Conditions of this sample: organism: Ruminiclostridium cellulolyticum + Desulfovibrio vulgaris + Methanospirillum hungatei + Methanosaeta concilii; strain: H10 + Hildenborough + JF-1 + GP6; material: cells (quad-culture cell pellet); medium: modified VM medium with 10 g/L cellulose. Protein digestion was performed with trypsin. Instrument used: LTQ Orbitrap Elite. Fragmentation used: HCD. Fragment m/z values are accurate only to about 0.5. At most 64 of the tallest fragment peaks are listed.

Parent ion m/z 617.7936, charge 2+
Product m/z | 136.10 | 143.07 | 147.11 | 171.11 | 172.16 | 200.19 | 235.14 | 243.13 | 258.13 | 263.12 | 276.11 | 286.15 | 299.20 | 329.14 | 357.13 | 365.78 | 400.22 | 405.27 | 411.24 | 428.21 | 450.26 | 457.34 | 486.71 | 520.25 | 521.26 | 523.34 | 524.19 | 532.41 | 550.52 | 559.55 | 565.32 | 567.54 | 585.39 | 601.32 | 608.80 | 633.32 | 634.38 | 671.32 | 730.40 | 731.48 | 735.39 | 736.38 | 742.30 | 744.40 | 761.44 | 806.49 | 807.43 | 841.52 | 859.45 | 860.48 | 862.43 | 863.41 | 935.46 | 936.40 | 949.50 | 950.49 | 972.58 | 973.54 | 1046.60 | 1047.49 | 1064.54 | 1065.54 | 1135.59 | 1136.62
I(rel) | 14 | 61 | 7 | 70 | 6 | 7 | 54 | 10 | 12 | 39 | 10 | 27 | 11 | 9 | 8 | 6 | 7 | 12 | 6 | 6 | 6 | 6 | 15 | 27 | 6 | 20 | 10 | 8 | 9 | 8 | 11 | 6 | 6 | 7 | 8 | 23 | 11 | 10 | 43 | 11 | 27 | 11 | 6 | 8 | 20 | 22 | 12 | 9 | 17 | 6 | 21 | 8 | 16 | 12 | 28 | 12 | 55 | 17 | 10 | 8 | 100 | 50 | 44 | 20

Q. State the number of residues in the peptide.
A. Peptide length = 11 residues.

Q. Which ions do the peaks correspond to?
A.
| m/z | ion |
|---|---|
| 1064.54 | y9 |
| 171.11 | b2 |
| 143.07 | a2 |
| 1065.54 | y9 iso1 |
| 1135.59 | y10 |
| 949.50 | y8 |
| 520.25 | y4 |
| 286.15 | b3 |
| 633.32 | y5 |
| 862.43 | y7 |
| 761.44 | y6 |
| 1136.62 | y10 iso1 |
| 405.27 | y3 |
| 950.49 | y8 iso1 |
| 258.13 | a3 or y2-H2O |
| 634.38 | y5 iso1 |
| 276.11 | y2 |
| 608.80 | parent-H2O++ |
| 863.41 | y7 iso1 |
| 744.40 | y6-NH3 |
| 147.11 | y1 |
| 521.26 | y4 iso1 |
| 585.39 | b6-NH3 |

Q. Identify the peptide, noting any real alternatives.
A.
#1 VADSTQIDEEK (0.99)

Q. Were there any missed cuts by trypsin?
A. Zero.

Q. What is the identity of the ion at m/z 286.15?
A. m/z 286.15 corresponds to b3, i.e. the first 3 residues (VAD), charge 1+.

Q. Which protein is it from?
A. Uncharacterized protein (Ccel_3122, B8I087, Ruminiclostridium cellulolyticum), residues 42 to 52.